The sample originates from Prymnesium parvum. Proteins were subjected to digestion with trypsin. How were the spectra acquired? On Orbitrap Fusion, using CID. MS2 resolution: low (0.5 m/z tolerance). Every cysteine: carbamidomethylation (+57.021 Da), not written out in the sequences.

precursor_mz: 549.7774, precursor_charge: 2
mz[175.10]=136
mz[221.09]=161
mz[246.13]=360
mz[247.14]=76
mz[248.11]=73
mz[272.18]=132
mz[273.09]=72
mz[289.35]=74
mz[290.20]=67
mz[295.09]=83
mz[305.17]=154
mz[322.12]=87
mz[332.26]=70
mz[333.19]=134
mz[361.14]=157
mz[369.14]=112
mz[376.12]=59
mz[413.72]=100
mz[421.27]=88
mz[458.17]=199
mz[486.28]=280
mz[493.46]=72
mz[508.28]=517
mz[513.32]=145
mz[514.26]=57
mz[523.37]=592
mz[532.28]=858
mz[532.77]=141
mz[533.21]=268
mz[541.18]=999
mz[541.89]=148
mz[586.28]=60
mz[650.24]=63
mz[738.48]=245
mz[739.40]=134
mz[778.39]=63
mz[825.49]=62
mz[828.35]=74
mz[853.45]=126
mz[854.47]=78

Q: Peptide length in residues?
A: Length: 11 residues.

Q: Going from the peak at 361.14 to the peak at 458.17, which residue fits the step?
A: Measured gap 97.03 versus residue mass 97.05: a match to proline (P).

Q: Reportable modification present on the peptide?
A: None.

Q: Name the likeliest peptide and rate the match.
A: GSESPQPAVAR - 0.99

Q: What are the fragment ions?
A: 175.10 (y1); 246.13 (y2 or a3); 333.19 (a4); 361.14 (b4); 413.72 (y8++); 458.17 (b5); 513.32 (y5); 514.26 (y5 isotope); 541.18 (p-H2O++); 586.28 (b6); 738.48 (y7); 739.40 (y7 isotope); 825.49 (y8); 853.45 (b9); 854.47 (b9 isotope)

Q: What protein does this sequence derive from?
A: Uncharacterized protein (AB1Y20_001941, A0AB34J7N5), residues 385 to 395.

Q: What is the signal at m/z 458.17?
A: m/z 458.17 corresponds to b5, i.e. the first 5 residues (GSESP), charge 1+.

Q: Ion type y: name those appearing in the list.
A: y1, y5, y7 and y8.